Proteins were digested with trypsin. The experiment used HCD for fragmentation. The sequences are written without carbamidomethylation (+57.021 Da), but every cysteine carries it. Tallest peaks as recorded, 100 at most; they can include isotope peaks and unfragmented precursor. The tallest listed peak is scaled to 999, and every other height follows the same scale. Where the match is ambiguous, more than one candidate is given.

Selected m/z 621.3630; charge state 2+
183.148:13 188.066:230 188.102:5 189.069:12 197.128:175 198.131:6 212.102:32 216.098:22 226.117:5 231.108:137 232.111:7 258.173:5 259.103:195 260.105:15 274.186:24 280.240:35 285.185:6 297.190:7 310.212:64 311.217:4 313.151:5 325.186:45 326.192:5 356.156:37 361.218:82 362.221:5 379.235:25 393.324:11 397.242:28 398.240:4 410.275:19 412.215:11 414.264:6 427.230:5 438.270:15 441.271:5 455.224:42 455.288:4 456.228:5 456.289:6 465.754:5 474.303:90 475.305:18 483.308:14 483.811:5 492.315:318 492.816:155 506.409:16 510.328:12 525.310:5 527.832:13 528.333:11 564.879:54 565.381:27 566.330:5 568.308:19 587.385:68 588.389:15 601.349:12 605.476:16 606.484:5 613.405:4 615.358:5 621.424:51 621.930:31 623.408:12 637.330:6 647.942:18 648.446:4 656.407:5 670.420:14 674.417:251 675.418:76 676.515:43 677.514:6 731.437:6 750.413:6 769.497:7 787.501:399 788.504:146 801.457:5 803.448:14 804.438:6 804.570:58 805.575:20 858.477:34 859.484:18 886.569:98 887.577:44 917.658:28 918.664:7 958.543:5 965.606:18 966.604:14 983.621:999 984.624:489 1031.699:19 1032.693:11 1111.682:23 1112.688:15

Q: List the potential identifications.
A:
#1 [Carbamyl]-SGAPVLSLLSVR, probability 0.99

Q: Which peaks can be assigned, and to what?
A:
ion	m/z
y2	274.186
y3	361.218
y4	474.303
y5	587.385
y6	674.417
y7	787.501
y8	886.569
y9	983.621
y9^2+	492.315
y10^2+	527.832
y11	1111.682
b2	188.066
b3	259.103
b4	356.156
b5	455.224
b6	568.308
y4-18	456.289
y6-18	656.407
y7-18	769.497
y9-18	965.606
y9-18^2+	483.308
b7-18	637.330
b8-18	750.413
a3	231.108
a5	427.230
int PV	197.128
int GAP	226.117
int PVL	310.212
int GAPV	325.186
int PVLS	397.242
int PVLSL	510.328
int PVLSLL	623.408
b2 isotope	189.069
int PV isotope	198.131
a3 isotope	232.111
b3 isotope	260.105
int PVL isotope	311.217
int GAPV isotope	326.192
y3 isotope	362.221
b5 isotope	456.228
y4 isotope	475.305
y9-18^2+ isotope	483.811
y9^2+ isotope	492.816
y10^2+ isotope	528.333
y5 isotope	588.389
y6 isotope	675.418
y7 isotope	788.504
y8 isotope	887.577
y9-18 isotope	966.604
y9 isotope	984.624
y11 isotope	1112.688